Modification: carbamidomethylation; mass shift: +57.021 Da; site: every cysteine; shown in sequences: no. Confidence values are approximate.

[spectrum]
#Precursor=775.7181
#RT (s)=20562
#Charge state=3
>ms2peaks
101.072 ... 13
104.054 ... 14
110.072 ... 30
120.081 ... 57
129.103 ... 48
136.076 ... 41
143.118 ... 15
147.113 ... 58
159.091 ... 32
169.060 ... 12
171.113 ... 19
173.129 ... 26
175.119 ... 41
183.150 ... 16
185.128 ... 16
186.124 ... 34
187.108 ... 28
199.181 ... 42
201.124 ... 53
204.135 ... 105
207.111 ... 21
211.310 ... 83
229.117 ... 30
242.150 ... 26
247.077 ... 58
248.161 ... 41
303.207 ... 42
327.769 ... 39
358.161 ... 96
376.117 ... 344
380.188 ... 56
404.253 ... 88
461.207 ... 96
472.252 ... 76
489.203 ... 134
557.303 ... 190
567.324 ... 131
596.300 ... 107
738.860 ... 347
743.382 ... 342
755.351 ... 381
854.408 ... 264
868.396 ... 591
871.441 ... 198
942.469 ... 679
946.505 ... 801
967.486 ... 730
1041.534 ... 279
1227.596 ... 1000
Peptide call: NPWEDLLVMDAVAQWHTATK
Chance of being right: 0.99
Close rivals: none in contention
Mods: none | Formula: C105H157N27O31S | Error: +2.8 ppm | Share of listed intensity explained: 58% | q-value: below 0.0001 | Source protein: Bacterial alpha-2-macroglobulin MG10 domain-containing protein (BN1205_038390, B9QNR2) | Position in protein: 2650-2669 | Species: Toxoplasma gondii | Precursor neutral mass: 2324.132 Da | Residues whose order the peaks leave open: N1-L6, L7-V8, D10-A11, H16-A18
Labelled peaks: immonium Q 101.07 | immonium M 104.05 | immonium H 110.07 | y1-H2O 129.10 | internal AV-CO 143.12 | y1 147.11 | immonium W 159.09 | internal AV 171.11 | internal DL-CO 201.12 | internal DL 229.12 | internal AVA 242.15 | internal MD 247.08 | y2 248.16 | internal EDL 358.16 | y5 557.30 | y6 743.38 | b6 755.35 | y7-NH3 854.41 | y7 871.44 | y8 942.47 | b8 967.49 | y9 1041.53 | y11 1227.60

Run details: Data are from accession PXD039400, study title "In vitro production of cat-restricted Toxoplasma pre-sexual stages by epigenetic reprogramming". Species in the dataset: Homo sapiens and Toxoplasma gondii RH. Experimental condition: strain: RH AP2XII-1 mAID / AP2XI-2 mAID; material: infected human foreskin fibroblast cells; genotype: AP2XII-1 and AP2XI-2 conditional double knockdown (auxin-inducible degron); treatment: indole-3-acetic acid (AP2 depletion); time: 48 h; medium: DMEM with 10% fetal bovine serum. Cleavage enzyme: trypsin. The experiment used Q Exactive HF as its mass spectrometer.